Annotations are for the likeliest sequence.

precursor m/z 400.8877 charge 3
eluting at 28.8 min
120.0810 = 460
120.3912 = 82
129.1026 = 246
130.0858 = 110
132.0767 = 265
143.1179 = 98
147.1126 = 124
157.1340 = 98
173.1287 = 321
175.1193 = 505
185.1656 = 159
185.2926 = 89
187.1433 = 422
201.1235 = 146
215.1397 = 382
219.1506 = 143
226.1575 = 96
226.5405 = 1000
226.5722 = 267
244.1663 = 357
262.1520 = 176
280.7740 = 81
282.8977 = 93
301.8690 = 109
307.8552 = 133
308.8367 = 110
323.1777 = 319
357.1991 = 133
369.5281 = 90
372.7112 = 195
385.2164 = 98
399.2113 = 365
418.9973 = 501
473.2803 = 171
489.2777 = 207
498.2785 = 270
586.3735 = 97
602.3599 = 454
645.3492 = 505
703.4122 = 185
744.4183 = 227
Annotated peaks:
175.1193 → y(1) +R
262.1520 → y(2) +S
399.2113 → y(3) +H
498.2785 → y(4) +V
645.3492 → y(5) +F
323.1777 → y(5)^2+
744.4183 → y(6) +V
372.7112 → y(6)^2+
120.0810 → imm(F)
Peptide call: NQTLVFVHSR
Match confidence: 99%
Chemical formula: C53H85N17O15; Monoisotopic mass: 1199.6411 Da; Precursor error: +0.1 ppm; Explained intensity: 31%; Cleavages seen: 6 of 9; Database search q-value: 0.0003; Protein match: RNA helicase (DAEQUDRAFT_767855, A0A165N7X3); Protein positions: 732-741

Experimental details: Derived from Fomitopsis pinicola. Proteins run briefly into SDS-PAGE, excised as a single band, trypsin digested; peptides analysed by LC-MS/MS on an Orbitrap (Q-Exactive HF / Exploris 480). Enzyme used for proteolysis: trypsin. Instrument: Orbitrap Exploris 480.